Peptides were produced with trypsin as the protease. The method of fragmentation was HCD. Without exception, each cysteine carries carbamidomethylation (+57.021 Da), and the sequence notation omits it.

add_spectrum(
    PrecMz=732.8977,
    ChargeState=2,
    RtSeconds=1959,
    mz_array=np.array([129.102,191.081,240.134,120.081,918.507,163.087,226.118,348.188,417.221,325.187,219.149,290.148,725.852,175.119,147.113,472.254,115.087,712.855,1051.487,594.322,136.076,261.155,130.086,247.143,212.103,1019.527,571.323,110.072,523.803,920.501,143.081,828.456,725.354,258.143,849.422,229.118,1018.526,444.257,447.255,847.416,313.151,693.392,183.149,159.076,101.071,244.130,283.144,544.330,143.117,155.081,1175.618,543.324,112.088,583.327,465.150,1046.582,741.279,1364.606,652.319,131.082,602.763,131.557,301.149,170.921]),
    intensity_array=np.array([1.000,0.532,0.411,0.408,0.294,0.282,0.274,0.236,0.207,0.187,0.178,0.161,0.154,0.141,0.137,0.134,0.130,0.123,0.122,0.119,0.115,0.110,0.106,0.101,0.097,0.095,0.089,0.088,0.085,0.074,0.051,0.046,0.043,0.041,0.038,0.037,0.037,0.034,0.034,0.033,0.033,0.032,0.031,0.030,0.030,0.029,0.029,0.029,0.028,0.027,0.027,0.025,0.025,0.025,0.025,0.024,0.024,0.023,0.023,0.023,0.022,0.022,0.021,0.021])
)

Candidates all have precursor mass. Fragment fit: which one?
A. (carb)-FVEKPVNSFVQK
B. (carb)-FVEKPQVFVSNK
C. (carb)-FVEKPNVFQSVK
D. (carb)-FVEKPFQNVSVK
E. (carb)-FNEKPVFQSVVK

B. Matched fragment ions of the b and y series: 6 for A, 12 for B, 6 for C, 6 for D and 2 for E.

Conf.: confident
Labelled peaks: y1 +K (147.113), y2 +N (261.155), y3 +S (348.188), y4 +V (447.255), y5 +F (594.322), y6 +V (693.392), y8 +PQ (918.507), y9 +K (1046.582), y9++ (523.803), b1 +(carb)-F (191.081), b2 +V (290.148), b8 (1018.526), y1-H2O (129.102), y1-NH3 (130.086), y2-NH3 (244.130), a1 (163.087), int(VSN) (301.149), int(PQV) (325.187), int(PQVF) (472.254), int(PQVFV) (571.323), imm Q (101.071), imm F (120.081)